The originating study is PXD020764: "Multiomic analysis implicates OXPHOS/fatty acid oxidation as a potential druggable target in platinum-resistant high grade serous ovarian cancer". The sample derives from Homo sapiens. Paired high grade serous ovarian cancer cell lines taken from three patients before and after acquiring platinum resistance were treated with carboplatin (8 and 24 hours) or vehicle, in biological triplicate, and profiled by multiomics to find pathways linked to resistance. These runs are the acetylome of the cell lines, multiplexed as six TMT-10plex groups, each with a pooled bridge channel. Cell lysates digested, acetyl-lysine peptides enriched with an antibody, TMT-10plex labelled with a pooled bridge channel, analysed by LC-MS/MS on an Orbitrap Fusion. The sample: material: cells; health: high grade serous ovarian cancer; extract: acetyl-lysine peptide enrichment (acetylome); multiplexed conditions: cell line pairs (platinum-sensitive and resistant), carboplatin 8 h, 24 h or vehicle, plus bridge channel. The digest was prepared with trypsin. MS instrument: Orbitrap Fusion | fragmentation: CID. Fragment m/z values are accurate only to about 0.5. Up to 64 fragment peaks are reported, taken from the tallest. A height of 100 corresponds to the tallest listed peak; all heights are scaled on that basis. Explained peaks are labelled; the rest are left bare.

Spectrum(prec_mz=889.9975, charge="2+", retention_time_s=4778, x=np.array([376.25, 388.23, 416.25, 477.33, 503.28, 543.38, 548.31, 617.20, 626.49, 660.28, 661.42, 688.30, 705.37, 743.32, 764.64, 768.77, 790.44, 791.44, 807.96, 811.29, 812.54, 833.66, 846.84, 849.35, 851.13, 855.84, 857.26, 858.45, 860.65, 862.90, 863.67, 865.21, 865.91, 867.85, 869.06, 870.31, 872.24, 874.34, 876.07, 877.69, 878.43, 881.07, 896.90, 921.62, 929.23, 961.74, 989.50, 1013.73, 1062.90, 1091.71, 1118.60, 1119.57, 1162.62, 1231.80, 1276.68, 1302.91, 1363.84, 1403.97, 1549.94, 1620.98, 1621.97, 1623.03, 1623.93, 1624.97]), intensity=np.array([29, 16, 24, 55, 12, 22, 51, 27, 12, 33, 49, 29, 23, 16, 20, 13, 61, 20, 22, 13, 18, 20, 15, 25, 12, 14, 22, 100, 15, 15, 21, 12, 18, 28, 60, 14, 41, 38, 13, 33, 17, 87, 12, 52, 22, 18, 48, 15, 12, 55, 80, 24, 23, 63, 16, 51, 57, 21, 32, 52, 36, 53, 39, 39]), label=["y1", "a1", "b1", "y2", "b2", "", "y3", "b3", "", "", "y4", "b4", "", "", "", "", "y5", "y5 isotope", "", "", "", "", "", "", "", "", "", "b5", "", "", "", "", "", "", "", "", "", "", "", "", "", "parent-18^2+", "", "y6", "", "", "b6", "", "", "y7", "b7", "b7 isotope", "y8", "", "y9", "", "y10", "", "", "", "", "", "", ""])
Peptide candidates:
1. [TMT6plex]-WSNAK[Acetyl]MEIATK[TMT6plex] - high, 99%
Calculated mass: 1777.9802 Da; Precursor mass error: +0.1 ppm; Bonds covered: 10 of 10; Protein match: Inorganic pyrophosphatase (PPA1, Q15181); Position in protein: 53-63; Taxon: Homo sapiens; Residues the ladder does not order: none